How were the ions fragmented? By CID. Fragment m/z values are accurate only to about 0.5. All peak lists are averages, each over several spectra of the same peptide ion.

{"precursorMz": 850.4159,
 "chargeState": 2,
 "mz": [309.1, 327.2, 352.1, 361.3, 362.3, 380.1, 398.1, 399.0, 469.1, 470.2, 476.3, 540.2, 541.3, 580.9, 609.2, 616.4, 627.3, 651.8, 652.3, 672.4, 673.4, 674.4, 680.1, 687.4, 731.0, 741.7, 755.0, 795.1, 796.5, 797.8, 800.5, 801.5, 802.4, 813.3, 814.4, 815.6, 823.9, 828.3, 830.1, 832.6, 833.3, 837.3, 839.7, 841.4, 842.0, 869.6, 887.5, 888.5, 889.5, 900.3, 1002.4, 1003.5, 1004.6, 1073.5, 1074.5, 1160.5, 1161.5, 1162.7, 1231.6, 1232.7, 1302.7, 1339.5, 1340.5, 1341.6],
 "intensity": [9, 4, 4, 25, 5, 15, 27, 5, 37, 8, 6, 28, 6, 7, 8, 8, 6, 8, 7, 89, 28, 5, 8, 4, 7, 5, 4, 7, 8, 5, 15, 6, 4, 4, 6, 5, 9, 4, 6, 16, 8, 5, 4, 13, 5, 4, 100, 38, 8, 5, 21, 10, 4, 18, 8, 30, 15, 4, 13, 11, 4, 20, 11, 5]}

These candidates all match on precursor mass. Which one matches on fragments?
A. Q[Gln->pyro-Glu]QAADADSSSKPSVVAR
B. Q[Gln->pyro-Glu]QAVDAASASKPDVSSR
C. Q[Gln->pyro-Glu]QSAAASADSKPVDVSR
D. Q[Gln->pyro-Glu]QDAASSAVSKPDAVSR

C
Matches among the b and y ions: 2 for A, 2 for B, 24 for C and 6 for D.

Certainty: 99%
Peak labels: 309.1 (b(3)-H2O), 327.2 (b(3)), 361.3 (y(3)), 362.3 (y(3) isotope), 380.1 (b(4)-H2O), 398.1 (b(4)), 399.0 (b(4) isotope), 469.1 (b(5)), 470.2 (b(5) isotope), 476.3 (y(4)), 540.2 (b(6)), 541.3 (b(6) isotope), 580.9 (y(11)++), 609.2 (b(7)-H2O), 616.4 (y(12)++), 627.3 (b(7)), 651.8 (y(13)++), 672.4 (y(6)), 673.4 (y(6) isotope), 687.4 (y(14)++), 731.0 (y(15)++), 800.5 (y(7)), 801.5 (y(7) isotope), 813.3 (b(9)), 841.4 (precursor-H2O++), 887.5 (y(8)), 888.5 (y(8) isotope), 900.3 (b(10)), 1002.4 (y(9)), 1003.5 (y(9) isotope), 1073.5 (y(10)), 1074.5 (y(10) isotope), 1160.5 (y(11)), 1161.5 (y(11) isotope), 1231.6 (y(12)), 1232.7 (y(12) isotope), 1302.7 (y(13)), 1339.5 (b(14)), 1340.5 (b(14) isotope)